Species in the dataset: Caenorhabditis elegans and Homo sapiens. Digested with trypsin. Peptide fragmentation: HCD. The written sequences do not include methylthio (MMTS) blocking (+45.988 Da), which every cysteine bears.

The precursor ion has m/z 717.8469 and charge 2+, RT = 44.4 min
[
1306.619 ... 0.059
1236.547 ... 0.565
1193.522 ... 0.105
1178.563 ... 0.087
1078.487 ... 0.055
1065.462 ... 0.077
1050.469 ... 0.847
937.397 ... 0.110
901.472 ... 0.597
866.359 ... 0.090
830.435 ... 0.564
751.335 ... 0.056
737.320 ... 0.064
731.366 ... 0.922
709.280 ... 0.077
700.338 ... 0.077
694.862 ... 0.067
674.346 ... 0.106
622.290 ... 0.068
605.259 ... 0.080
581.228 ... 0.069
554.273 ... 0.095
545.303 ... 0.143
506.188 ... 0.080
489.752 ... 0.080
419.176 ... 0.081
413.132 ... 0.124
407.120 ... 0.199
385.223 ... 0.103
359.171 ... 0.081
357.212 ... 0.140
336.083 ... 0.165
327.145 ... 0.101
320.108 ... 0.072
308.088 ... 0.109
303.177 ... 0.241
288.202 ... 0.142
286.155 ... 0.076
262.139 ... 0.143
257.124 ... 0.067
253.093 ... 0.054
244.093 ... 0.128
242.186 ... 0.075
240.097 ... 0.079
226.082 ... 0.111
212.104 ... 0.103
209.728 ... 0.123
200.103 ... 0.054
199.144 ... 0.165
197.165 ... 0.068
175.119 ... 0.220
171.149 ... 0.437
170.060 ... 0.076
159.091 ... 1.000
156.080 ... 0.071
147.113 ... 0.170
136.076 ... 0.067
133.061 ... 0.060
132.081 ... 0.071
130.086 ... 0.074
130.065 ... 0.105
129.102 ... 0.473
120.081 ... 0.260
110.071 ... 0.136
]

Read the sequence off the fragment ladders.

Precursor (2+) at m/z 717.8469: neutral mass 1433.679 Da.

From a start of water plus a proton (19.018), the y ions read from the C-terminal end:
y1 175.119: +156.101 = R
y2 288.202: +113.083 = L/I
y4 545.303: +257.101 = a gap that may be A + W, or E + Q (this step gives no order)
y5 674.346: +129.043 = E
y6 731.366: +57.020 = G
y7 830.435: +99.069 = V
y8 901.472: +71.037 = A
y9 1050.469: +148.997 = C(+45.99)
y10 1236.547: +186.078 = W
Gap between the last y ion and the whole peptide (MH+): 198.14 = tentatively V + V

b ions in order from the N-terminus, measured from a proton (1.007):
b2 199.144: +198.137 = tentatively V + V
b3 385.223: +186.079 = W
b5 605.259: +220.036 = a gap that may be A + C(+45.99) (this step gives no order)

Partial sequence: [198.137 Da]WCAVGE[257.101 Da]LR. Read L as L or I.

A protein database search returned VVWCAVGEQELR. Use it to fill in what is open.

Gap 198.137 -> VV (198.137)
Gap 257.101 -> QE (257.101)
Calculated mass 1433.680 Da; observed 1433.679 Da.

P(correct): 0.99
Assignments: imm W 159.091 | y6 731.366 | y9 1050.469 | y8 901.472 | y10 1236.547 | y7 830.435 | a2 171.149 | y1 175.119 | internal-WCA 407.120 | b2 199.144 | internal-WC 336.083 | y4 545.303 | y2 288.202 | internal-WC-CO 308.088 | y5 674.346 | b3 385.223 | b5 605.259 | internal-VWCA 506.188 | internal-VW 286.155 | internal-CAV 320.108